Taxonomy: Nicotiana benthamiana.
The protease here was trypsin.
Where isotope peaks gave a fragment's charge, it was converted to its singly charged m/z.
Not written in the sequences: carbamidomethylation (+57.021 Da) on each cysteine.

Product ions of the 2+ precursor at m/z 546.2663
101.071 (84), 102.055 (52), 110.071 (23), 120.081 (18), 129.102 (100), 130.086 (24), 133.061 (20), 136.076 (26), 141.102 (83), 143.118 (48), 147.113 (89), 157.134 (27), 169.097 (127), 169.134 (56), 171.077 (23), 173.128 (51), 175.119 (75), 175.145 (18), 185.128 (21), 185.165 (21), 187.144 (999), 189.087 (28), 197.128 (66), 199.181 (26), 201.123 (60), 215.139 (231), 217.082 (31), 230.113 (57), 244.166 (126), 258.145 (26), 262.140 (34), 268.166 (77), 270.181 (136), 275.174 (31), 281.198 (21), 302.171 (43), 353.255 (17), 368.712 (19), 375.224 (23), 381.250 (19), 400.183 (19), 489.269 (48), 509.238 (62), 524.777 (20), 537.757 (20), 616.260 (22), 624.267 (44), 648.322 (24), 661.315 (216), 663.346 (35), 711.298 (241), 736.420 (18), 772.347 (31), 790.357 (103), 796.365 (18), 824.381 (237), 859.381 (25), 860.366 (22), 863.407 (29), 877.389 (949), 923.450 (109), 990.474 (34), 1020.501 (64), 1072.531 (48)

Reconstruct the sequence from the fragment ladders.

Converting the precursor at m/z 546.2663 (2+) to neutral mass gives 1090.518 Da.

y ladder (C-terminus first), start = water + proton (19.018):
y1 147.113: +128.095 = K
y2 262.140: +115.027 = D
y3 375.224: +113.084 = L/I
y4 489.269: +114.045 = N
y6 661.315: +172.046 = perhaps D + G (order unknown)
y7 790.357: +129.042 = E
y8 877.389: +87.032 = S
y9 990.474: +113.085 = L/I
Going from the last y ion to the whole peptide (MH+): 101.05 = T

b ladder as read from the N-terminus, with a proton (1.007) as the base:
b2 215.139: +214.132 = perhaps L/I + T (order unknown)
b3 302.171: +87.032 = S

Putting the steps together: TLSE<172.046>NLDK. This is not a full sequence. I and L are not distinguished.

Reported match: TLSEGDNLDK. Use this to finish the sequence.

GD accounts for the 172.046 gap (calc. 172.048).
The peptide's calculated mass is 1090.514 Da.

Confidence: 0.99
What each peak is:
ion	m/z
Imm-E	102.055
y(1)-H2O+	129.102
y(1)-NH3+	130.086
y(1)+	147.113
int. LS-CO	173.128
a(2)+	187.144
int. SE-CO	189.087
b(2)-H2O+	197.128
int. LS	201.123
b(2)+	215.139
int. SE	217.082
y(2)+	262.140
b(3)+	302.171
y(3)+	375.224
int. GDNL	400.183
y(4)+	489.269
prec-NH3++	537.757
y(6)+	661.315
y(7)-H2O+	772.347
y(7)+	790.357
y(8)-H2O+	859.381
y(8)-NH3+	860.366
y(8)+	877.389
y(9)+	990.474